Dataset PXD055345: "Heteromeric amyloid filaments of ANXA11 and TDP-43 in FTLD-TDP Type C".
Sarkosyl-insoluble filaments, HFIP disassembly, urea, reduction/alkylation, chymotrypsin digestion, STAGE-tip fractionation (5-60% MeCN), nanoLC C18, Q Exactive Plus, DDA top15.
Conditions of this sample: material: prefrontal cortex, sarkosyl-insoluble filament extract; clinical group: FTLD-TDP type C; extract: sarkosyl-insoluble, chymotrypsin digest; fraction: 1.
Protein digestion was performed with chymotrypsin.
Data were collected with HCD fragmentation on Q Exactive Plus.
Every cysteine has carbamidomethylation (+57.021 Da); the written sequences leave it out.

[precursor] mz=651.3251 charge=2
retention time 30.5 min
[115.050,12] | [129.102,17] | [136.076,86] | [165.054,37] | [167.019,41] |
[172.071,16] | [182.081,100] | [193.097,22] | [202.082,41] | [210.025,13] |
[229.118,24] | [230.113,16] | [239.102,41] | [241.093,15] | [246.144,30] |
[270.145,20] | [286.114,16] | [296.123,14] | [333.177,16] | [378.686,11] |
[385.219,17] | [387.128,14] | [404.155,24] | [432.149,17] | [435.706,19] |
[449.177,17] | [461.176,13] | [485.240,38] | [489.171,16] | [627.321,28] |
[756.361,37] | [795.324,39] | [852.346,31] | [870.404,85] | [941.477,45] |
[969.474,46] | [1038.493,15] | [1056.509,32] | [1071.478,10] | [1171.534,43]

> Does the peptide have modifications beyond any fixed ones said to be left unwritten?
No reportable modification.

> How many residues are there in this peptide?
Residue count: 11.

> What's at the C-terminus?
Leucine or isoleucine, written L/I.

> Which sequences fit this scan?
RVENQENVSNL
Confidence: very high, 99%

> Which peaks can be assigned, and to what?
y2 +NL 246.144
y3 +S 333.177
b3 +RVE 385.219
b5 +NQ 627.321
b6 +E 756.361
b6^2+ 378.686
b7 +N 870.404
b7^2+ 435.706
b8 +V 969.474
b8^2+ 485.240
b9 +S 1056.509
y2-17 229.118
b9-18 1038.493
a8 941.477
Another precursor seems to contribute: GGGNYGPGGSGGSGGY, charge 2, m/z 650.76; its peaks: b2 115.050, b3 172.071, y1 182.081, y2 239.102, b4 286.114, y3 296.123, b5 449.177, y10 795.324, y11 852.346